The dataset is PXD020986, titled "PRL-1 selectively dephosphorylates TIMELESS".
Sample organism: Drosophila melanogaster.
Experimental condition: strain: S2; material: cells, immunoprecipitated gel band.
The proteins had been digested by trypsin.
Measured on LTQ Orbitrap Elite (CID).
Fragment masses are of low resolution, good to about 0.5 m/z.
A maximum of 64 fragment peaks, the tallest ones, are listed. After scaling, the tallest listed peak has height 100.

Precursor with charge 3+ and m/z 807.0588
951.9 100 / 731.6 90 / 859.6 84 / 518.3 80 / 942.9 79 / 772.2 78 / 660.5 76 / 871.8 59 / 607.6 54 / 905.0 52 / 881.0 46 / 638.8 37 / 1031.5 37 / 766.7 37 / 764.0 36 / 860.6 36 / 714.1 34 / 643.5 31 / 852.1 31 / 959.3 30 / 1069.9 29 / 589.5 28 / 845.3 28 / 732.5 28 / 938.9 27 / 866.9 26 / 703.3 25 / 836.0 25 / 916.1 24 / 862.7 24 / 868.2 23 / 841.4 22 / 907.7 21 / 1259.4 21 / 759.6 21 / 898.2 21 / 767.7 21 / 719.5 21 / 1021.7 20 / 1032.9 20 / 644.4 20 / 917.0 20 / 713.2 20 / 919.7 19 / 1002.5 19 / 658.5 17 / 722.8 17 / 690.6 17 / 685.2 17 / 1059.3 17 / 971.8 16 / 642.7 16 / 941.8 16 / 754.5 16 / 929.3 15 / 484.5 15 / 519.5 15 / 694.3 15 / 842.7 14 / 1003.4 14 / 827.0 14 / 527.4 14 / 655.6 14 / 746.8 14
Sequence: TWEAGPGKLESM(+15.99)TGVGAAAAGTGQR
Reliability: probable
Mods: oxidation on M12
Elemental formula: C101H163N31O36S
Share of listed intensity explained: 31%
Bonds covered: 7 of 24
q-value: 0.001
Source protein: Period circadian protein (per, P07663)
Position in protein: 207-231
Taxon: Drosophila melanogaster
Peak assignments:
951.9 100 = b20^2 / 731.6 90 = y8 or b14^2 / 859.6 84 = y10 / 518.3 80 = y5 / 942.9 79 = n/a / 772.2 78 = n/a / 660.5 76 = y7 / 871.8 59 = n/a / 607.6 54 = n/a / 905.0 52 = n/a / 881.0 46 = n/a / 638.8 37 = n/a / 1031.5 37 = n/a / 766.7 37 = n/a / 764.0 36 = n/a / 860.6 36 = y10 isotope / 714.1 34 = n/a / 643.5 31 = n/a / 852.1 31 = n/a / 959.3 30 = n/a / 1069.9 29 = n/a / 589.5 28 = y6 / 845.3 28 = b17^2 / 732.5 28 = n/a / 938.9 27 = n/a / 866.9 26 = n/a / 703.3 25 = n/a / 836.0 25 = n/a / 916.1 24 = b19^2 / 862.7 24 = n/a / 868.2 23 = n/a / 841.4 22 = n/a / 907.7 21 = n/a / 1259.4 21 = n/a / 759.6 21 = n/a / 898.2 21 = n/a / 767.7 21 = n/a / 719.5 21 = n/a / 1021.7 20 = n/a / 1032.9 20 = n/a / 644.4 20 = n/a / 917.0 20 = n/a / 713.2 20 = n/a / 919.7 19 = n/a / 1002.5 19 = y22^2 / 658.5 17 = n/a / 722.8 17 = n/a / 690.6 17 = n/a / 685.2 17 = n/a / 1059.3 17 = b23^2 / 971.8 16 = n/a / 642.7 16 = n/a / 941.8 16 = n/a / 754.5 16 = n/a / 929.3 15 = n/a / 484.5 15 = n/a / 519.5 15 = y5 isotope / 694.3 15 = n/a / 842.7 14 = n/a / 1003.4 14 = n/a / 827.0 14 = n/a / 527.4 14 = b5-18 / 655.6 14 = n/a / 746.8 14 = n/a